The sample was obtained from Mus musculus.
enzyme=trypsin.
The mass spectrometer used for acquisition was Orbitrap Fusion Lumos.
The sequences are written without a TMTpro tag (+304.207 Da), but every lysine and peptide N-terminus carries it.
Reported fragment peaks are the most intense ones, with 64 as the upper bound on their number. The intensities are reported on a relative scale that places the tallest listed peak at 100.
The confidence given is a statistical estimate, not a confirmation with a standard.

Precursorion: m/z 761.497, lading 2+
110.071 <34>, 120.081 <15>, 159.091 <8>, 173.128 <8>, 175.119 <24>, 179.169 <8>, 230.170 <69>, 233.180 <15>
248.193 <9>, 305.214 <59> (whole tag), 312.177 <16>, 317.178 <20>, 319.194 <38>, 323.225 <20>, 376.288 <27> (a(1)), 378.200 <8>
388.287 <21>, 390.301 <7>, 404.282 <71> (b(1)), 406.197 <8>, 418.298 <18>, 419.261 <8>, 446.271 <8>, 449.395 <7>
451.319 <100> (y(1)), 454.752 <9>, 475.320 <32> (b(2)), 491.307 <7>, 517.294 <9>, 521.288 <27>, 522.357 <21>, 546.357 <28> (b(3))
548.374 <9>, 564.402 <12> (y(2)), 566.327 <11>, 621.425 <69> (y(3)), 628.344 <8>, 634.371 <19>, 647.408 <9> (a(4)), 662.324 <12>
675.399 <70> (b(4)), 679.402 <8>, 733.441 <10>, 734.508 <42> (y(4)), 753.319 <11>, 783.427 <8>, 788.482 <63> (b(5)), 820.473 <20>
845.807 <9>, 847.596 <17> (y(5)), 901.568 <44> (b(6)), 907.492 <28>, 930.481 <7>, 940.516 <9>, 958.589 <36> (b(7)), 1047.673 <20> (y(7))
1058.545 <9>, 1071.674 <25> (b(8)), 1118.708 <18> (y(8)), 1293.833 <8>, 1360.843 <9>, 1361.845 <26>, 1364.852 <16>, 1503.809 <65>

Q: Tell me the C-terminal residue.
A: Lysine (K).

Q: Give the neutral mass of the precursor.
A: That works out to 1520.979 Da: (m/z − 1.00728) × 2.

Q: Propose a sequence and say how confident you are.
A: VAAEILGIK (very strong)